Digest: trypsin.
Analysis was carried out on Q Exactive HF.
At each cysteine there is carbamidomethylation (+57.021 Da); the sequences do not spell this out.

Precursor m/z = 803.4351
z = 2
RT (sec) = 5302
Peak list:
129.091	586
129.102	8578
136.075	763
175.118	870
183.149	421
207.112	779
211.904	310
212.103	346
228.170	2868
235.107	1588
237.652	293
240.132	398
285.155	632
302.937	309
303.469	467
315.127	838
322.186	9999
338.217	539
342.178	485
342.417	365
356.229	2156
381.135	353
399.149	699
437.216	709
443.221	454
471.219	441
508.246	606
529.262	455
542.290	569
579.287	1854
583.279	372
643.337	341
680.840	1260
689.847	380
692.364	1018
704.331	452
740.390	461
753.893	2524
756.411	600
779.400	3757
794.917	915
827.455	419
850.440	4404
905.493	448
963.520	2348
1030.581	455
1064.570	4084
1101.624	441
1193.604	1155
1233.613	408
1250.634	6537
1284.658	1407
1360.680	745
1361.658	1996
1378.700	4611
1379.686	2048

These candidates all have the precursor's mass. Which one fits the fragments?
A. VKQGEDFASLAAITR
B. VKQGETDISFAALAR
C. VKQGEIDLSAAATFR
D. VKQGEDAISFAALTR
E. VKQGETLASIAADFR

E. Compare the matched b and y ions: 10 for A, 12 for B, 12 for C, 10 for D and 22 for E.

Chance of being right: 99%
Labelled peaks: y(1) = 175.118, b(2) = 228.170, internal QGE = 315.127, y(2) = 322.186, b(3)-H2O = 338.217, b(3) = 356.229, y(3) = 437.216, internal KQGE = 443.221, y(4) = 508.246, b(5) = 542.290, y(5) = 579.287, b(6) = 643.337, y(13)-H2O 2+ = 680.840, y(13) 2+ = 689.847, y(6) = 692.364, y(14) 2+ = 753.893, b(7) = 756.411, y(7) = 779.400, precursor-NH3 2+ = 794.917, b(8) = 827.455, y(8) = 850.440, y(9) = 963.520, y(10) = 1064.570, y(11) = 1193.604, y(12)-NH3 = 1233.613, y(12) = 1250.634, b(13) = 1284.658, y(13)-H2O = 1360.680, y(13)-NH3 = 1361.658, y(13) = 1378.700